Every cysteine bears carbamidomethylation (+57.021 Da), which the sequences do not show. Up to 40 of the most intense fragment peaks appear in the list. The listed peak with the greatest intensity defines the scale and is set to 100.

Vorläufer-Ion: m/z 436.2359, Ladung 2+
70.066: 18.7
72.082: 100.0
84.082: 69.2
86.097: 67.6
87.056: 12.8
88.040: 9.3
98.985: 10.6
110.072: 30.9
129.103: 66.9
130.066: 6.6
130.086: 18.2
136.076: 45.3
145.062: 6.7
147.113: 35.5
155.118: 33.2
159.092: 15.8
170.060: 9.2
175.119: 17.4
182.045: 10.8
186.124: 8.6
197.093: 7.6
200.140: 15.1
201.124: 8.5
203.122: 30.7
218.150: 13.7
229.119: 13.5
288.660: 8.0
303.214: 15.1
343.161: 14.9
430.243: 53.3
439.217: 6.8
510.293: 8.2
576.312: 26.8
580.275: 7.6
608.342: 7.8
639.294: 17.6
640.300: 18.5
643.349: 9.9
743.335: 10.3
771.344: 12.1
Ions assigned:
175.119	y_1
430.243	y_4
643.349	y_6
229.119	b_2
343.161	b_3
201.124	a_2
70.066	Imm-P
72.082	Imm-V
86.097	Imm-L/I
87.056	Imm-N
88.040	Imm-D
Possible sequences:
1. LDNVPSAR [0.55]
Neutral mass: 870.457 Da

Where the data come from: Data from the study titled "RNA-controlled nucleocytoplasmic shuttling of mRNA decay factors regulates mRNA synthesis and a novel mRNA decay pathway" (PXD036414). Sample species: Saccharomyces cerevisiae. Sample details: treatment: anti-FLAG pull-down (bait Xrn1-FLAG); extract: SDS-PAGE in-gel tryptic digest. Proteolysis was carried out with trypsin. Which instrument and fragmentation? Q Exactive and HCD.